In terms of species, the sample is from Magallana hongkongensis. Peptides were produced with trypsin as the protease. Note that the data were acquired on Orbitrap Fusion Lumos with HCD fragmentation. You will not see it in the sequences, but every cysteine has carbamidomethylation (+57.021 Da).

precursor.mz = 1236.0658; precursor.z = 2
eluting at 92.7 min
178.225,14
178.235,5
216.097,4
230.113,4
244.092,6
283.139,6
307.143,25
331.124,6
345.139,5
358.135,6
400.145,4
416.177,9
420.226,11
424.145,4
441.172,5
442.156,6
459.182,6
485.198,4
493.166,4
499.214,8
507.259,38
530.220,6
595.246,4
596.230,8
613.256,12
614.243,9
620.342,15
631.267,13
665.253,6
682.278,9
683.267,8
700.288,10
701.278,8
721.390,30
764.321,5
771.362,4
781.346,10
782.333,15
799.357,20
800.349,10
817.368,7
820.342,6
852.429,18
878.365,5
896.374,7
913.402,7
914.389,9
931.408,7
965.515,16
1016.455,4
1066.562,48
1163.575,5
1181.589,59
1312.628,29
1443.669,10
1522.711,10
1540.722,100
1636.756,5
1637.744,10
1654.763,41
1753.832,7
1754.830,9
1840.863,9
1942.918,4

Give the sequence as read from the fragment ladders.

The precursor, m/z 1236.0658 with charge state 2+, has neutral mass 2470.117 Da.

y series, C-terminal end first, starting from the mass of water plus a proton (19.018):
y2 307.143: +288.125 = tentatively C(+57.02) + K, order unknown
y3 420.226: +113.083 = L/I
y4 507.259: +87.033 = S
y5 620.342: +113.083 = L/I
y6 721.390: +101.048 = T
y7 852.429: +131.039 = M
y8 965.515: +113.086 = L/I
y9 1066.562: +101.047 = T
y10 1181.589: +115.027 = maybe D
y11 1312.628: +131.039 = M
y12 1443.669: +131.041 = M
y13 1540.722: +97.053 = P
y14 1654.763: +114.041 = N
y15 1753.832: +99.069 = V
y16 1840.863: +87.031 = S
Step from the final y ion to the whole peptide (MH+): 630.26 = an unread stretch

b series read N-terminus first; origin at a proton (1.007):
b? 416.177: +415.170 = an unread stretch
b? 530.220: +114.043 = N
b? 631.267: +101.047 = T
b? 817.368: +186.101 = tentatively S + V, order unknown
b? 931.408: +114.040 = N

Result: <415.170>NTSVNPMM<115.027>TLMTLSL<288.125>, incomplete where a mass is shown. Mass does not tell L from I, so L stands for either.

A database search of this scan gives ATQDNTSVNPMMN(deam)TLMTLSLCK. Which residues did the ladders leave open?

The gap of 415.170 is ATQD, calculated 415.170.
The gap of 115.027 is N(deam), calculated 115.027.
The gap of 288.125 is C(cam)K, calculated 288.126.
Whole peptide: calculated 2470.121 Da, measured 2470.117.

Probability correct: 99%
Interpreted peaks:
- 216.097: internal NT
- 230.113: internal TQ
- 244.092: internal QD
- 283.139: b3-H2O
- 307.143: y2
- 331.124: internal DNT
- 345.139: internal TQD
- 358.135: internal QDN
- 416.177: b4
- 420.226: y3
- 459.182: internal TQDN
- 507.259: y4
- 530.220: b5
- 613.256: b6-H2O
- 614.243: b6-NH3
- 620.342: y5
- 631.267: b6
- 700.288: b7-H2O
- 701.278: b7-NH3
- 721.390: y6
- 799.357: b8-H2O
- 817.368: b8
- 852.429: y7
- 913.402: b9-H2O
- 914.389: b9-NH3
- 931.408: b9
- 965.515: y8
- 1066.562: y9
- 1163.575: y10-H2O
- 1181.589: y10
- 1312.628: y11
- 1443.669: y12
- 1522.711: y13-H2O
- 1540.722: y13
- 1636.756: y14-H2O
- 1637.744: y14-NH3
- 1654.763: y14
- 1753.832: y15
- 1754.830: y15 isotope
- 1840.863: y16